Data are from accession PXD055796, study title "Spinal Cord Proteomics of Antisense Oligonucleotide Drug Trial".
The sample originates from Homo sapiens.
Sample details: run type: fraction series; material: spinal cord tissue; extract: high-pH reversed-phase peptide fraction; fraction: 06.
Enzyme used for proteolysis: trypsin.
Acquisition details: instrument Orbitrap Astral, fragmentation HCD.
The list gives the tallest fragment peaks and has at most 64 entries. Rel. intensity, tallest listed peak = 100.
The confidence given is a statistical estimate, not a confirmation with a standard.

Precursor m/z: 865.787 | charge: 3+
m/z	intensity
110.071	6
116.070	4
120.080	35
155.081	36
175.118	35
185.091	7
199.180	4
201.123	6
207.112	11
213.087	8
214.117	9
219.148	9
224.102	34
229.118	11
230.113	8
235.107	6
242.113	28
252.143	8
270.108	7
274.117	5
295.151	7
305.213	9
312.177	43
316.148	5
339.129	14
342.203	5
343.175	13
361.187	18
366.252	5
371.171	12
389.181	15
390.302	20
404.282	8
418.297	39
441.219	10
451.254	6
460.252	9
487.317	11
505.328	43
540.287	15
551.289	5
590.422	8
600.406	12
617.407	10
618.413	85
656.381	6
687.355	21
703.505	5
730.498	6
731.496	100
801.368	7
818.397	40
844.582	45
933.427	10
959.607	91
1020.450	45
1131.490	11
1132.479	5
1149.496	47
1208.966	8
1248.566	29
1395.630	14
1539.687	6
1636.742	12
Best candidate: [TMTpro]-ISLLLDPGSFVESDMFVEHR - very high, 99%
Modifications: a TMTpro tag on the N-terminus | Calculated mass: 2594.3375 Da | Explained intensity: 86% | Bonds covered: 18 of 19 | Protein match: Propionyl-CoA carboxylase beta chain, mitochondrial (PCCB, P05166) | Species: Homo sapiens | Precursor neutral mass: 2594.339 Da
Annotation: immonium H at 110.07; immonium F at 120.08; int PG at 155.08; y1+ at 175.12; int DP-CO at 185.09; int SL at 201.12; int SF-CO at 207.11; int DP at 213.09; int PGS-H2O at 224.10; int LD at 229.12; int SF at 235.11; int PGS at 242.11; int DPG at 270.11; y2-NH3+ at 295.15; intact tag at 305.21; y2+ at 312.18; int VES at 316.15; int LLD at 342.20; int PGSF at 389.18; a1+ at 390.30; b1+ at 418.30; y3+ at 441.22; b2-H2O+ at 487.32; b2+ at 505.33; y4+ at 540.29; a3+ at 590.42; b3-H2O+ at 600.41; b3+ at 618.41; y5+ at 687.36; a4+ at 703.51; b4+ at 731.50; y6-NH3+ at 801.37; y6+ at 818.40; b5+ at 844.58; y7+ at 933.43; b6+ at 959.61; y8+ at 1020.45; y9-H2O+ at 1131.49; y9-NH3+ at 1132.48; y9+ at 1149.50; y10+ at 1248.57; y11+ at 1395.63; y13+ at 1539.69; y14+ at 1636.74